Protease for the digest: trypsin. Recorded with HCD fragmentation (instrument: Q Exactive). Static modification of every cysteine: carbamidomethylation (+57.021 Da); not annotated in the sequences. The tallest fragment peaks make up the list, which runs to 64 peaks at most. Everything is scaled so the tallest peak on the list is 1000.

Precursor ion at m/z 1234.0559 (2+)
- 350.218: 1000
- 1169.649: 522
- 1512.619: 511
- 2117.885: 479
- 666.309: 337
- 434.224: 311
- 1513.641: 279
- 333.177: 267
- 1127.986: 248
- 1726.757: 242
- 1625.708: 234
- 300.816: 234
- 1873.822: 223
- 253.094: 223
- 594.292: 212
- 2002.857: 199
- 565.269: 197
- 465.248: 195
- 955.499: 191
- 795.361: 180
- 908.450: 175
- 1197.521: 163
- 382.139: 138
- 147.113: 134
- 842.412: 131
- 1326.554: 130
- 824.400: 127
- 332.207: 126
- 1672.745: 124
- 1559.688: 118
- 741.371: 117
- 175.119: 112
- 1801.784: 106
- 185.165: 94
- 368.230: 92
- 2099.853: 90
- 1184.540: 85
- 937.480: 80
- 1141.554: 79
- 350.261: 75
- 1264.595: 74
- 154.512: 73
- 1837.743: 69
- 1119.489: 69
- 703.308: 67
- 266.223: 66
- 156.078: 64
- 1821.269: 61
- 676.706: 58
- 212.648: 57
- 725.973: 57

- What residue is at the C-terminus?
  K (lysine).

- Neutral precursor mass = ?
  With 1.00728 as the proton mass, (m/z − 1.00728) × 2 = 2466.097 Da.

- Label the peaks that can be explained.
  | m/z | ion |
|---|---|
| 147.113 | y1 +K |
| 333.177 | y3 +GE |
| 434.224 | y4 +T |
| 565.269 | y5 +M |
| 666.309 | y6 +T |
| 795.361 | y7 +E |
| 908.450 | y8 +L |
| 1197.521 | y10 +CE |
| 1326.554 | y11 +E |
| 1512.619 | y13 +GE |
| 1625.708 | y14 +L |
| 1726.757 | y15 +T |
| 1873.822 | y16 +F |
| 2002.857 | y17 +E |
| 2117.885 | y18 +N[+0.9840] |
| 1127.986 | y19^2 +H |
| 1184.540 | y20^2 +I |
| 350.218 | b3 +VIH |
| 465.248 | b4 +N[+0.9840] |
| 594.292 | b5 +E |
| 741.371 | b6 +F |
| 842.412 | b7 +T |
| 955.499 | b8 +L |
| 1141.554 | b10 +GE |
| 1559.688 | b13 +ECE |
| 1672.745 | b14 +L |
| 1801.784 | b15 +E |
| 2099.853 | y18-H2O |
| 332.207 | b3-H2O |
| 824.400 | b7-H2O |
| 937.480 | b8-H2O |
| 185.165 | a2 |
| 253.094 | internal-HN[+0.9840] |
| 382.139 | internal-HN[+0.9840]E |

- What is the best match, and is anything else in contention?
  VIHN[+0.9840]EFTLGEECELETMTGEK, probability 99%

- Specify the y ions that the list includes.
  y1, y3, y4, y5, y6, y7, y8, y10, y11, y13, y14, y15, y16, y17, y18, y19 and y20.